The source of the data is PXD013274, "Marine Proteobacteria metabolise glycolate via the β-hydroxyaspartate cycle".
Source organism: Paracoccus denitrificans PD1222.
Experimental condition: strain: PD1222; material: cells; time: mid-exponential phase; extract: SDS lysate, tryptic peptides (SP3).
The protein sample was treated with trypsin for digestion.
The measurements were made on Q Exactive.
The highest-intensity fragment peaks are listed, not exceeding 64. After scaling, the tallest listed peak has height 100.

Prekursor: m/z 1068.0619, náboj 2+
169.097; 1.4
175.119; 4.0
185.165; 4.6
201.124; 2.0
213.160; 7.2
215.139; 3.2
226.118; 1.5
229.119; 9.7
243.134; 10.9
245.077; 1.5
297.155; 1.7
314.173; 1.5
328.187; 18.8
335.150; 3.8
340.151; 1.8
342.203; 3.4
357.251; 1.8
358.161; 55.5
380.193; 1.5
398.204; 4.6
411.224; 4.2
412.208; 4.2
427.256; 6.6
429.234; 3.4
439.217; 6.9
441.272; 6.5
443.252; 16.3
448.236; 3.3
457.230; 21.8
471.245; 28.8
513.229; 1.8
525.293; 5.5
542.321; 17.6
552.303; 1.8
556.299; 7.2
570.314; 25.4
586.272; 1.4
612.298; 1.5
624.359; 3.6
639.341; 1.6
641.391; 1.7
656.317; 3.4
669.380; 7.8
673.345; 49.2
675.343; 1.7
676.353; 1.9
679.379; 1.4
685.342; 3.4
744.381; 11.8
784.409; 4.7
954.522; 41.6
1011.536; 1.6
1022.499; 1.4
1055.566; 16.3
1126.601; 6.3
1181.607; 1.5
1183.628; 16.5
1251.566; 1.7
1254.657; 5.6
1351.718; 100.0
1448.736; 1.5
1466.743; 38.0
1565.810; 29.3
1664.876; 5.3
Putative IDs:
  LEDLVVDPAGATPLAPGAIC[+57.0215]R - 99%
Chemical formula: C93H155N25O30S
Calculated monoisotopic mass: 2134.1092 Da
Precursor mass error: +0.0 ppm
Matched intensity: 90%
Bonds covered: 16 of 20
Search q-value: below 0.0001
From protein: Ribonuclease (Pden_1792, A1B2Z5)
Residues: 25-45
Protein's organism: Paracoccus denitrificans
Residues whose order the peaks leave open: L1-E2, P13-L14, P16-A18
Marked peaks: internal PA = 169.097; y1 = 175.119; internal LV-CO = 185.165; internal DL-CO = 201.124; internal LV = 213.160; a2 = 215.139; internal PAG = 226.118; internal DL = 229.119; b2 = 243.134; internal ED = 245.077; internal PAGA = 297.155; internal VVD = 314.173; internal DLV = 328.187; y2 = 335.150; b3-H2O = 340.151; b3 = 358.161; internal PAGAT = 398.204; internal VVDP = 411.224; internal DLVV = 427.256; a4 = 443.252; y3 = 448.236; internal EDLV = 457.230; b4 = 471.245; a5 = 542.321; b5-H2O = 552.303; b5 = 570.314; a6 = 641.391; y6-NH3 = 656.317; b6 = 669.380; y6 = 673.345; y7 = 744.381; b7 = 784.409; y9 = 954.522; y10 = 1055.566; y11 = 1126.601; b12 = 1181.607; y12 = 1183.628; y13 = 1254.657; y14 = 1351.718; y15-H2O = 1448.736; y15 = 1466.743; y16 = 1565.810; y17 = 1664.876